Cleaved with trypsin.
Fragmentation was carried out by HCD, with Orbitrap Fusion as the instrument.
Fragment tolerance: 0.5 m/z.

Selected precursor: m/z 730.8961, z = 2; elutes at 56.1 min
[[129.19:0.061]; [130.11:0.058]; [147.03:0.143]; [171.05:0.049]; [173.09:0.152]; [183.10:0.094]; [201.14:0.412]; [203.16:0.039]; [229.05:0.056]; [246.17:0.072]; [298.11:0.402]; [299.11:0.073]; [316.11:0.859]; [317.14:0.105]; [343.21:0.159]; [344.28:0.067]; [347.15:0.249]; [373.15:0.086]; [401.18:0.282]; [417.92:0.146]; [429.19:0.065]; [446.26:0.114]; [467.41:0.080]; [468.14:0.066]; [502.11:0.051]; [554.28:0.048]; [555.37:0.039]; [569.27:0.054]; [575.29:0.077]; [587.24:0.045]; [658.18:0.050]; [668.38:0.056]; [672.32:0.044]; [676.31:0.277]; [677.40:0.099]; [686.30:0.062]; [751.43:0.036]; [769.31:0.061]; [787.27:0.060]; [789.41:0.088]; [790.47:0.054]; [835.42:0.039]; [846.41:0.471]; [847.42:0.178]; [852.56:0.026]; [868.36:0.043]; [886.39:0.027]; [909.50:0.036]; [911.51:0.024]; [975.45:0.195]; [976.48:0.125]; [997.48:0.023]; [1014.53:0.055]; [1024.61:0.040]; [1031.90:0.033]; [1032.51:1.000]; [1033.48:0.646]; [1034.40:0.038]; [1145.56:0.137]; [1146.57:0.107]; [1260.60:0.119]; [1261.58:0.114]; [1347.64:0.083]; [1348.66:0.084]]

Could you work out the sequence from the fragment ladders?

Precursor at m/z 730.8961 and 2+, hence neutral mass 1459.778 Da.

y ions, from the C-terminus, starting at water plus a proton (19.018):
y1 147.03: +128.01 = K/Q
y2 246.17: +99.14 = V
y3 347.15: +100.98 = T
y4 446.26: +99.11 = V
y5 575.29: +129.03 = E
y6 676.31: +101.02 = T
y7 789.41: +113.10 = L/I
y8 846.41: +57.00 = G
y9 975.45: +129.04 = E
y10 1032.51: +57.06 = G
y11 1145.56: +113.05 = L/I
y12 1260.60: +115.04 = D
y13 1347.64: +87.04 = S
The whole peptide (MH+) lies 113.14 above the last y ion, matching L/I

Here is the b series, read from the N-terminus and starting from a proton (1.007):
b2 201.14: +200.13 = a gap, perhaps A + E, or C + P, or L/I + S, or T + V
b3 316.11: +114.97 = D
b 672.32: +356.21 = a gap that this step does not resolve
b 886.39: +214.07 = a gap, perhaps D + V, or L/I + T

Match = LSDIGEGITEVTVK, mass (calc.) = 1459.777 Da. Telling L from I or K from Q takes more than these masses.

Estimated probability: 99%
Peak labels:
* 147.03 = y1+
* 173.09 = a2+
* 183.10 = b2-H2O+
* 201.14 = b2+
* 229.05 = y2-NH3+
* 246.17 = y2+
* 298.11 = b3-H2O+
* 316.11 = b3+
* 347.15 = y3+
* 401.18 = a4+
* 446.26 = y4+
* 468.14 = b5-H2O+
* 575.29 = y5+
* 587.24 = a6+
* 672.32 = b7+
* 676.31 = y6+
* 677.40 = y6+ isotope
* 789.41 = y7+
* 790.47 = y7+ isotope
* 846.41 = y8+
* 847.42 = y8+ isotope
* 868.36 = b9-H2O+
* 886.39 = b9+
* 975.45 = y9+
* 976.48 = y9+ isotope
* 997.48 = b10-H2O+
* 1014.53 = y10-H2O+
* 1032.51 = y10+
* 1033.48 = y10+ isotope
* 1145.56 = y11+
* 1146.57 = y11+ isotope
* 1260.60 = y12+
* 1261.58 = y12+ isotope
* 1347.64 = y13+
* 1348.66 = y13+ isotope